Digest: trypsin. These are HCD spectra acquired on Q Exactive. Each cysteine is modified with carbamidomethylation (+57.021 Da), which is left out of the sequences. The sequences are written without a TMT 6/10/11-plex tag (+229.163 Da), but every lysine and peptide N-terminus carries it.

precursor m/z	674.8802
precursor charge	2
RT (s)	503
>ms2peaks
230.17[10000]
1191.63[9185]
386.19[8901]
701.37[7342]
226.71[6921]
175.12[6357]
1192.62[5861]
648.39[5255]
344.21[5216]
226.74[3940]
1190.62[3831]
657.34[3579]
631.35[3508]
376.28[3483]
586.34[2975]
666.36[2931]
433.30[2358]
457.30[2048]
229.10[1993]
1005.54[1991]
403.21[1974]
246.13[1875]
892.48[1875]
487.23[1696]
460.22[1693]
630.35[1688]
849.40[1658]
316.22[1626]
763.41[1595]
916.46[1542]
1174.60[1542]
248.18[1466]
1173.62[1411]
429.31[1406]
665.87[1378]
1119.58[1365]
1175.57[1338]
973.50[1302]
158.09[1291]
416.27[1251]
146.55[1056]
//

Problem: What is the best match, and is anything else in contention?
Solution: NIEDSQGK
Probability: 0.99
Close rivals: nothing close

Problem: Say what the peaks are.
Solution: 376.28 [y1], 433.30 [y2], 648.39 [y4], 763.41 [y5], 1005.54 [y7], 344.21 [b1], 457.30 [b2], 586.34 [b3], 701.37 [b4], 916.46 [b6], 416.27 [y2-NH3], 316.22 [a1], 429.31 [a2], 665.87 [prec-H2O^2+], 666.36 [prec-NH3^2+], 230.17 [tag ion]

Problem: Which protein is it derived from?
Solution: Ubiquitin receptor RAD23b (RAD23B, Q84L33), residues 29 to 36; number of other genes with the same peptide: 1.

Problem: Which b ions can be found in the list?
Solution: b1, b2, b3, b4 and b6.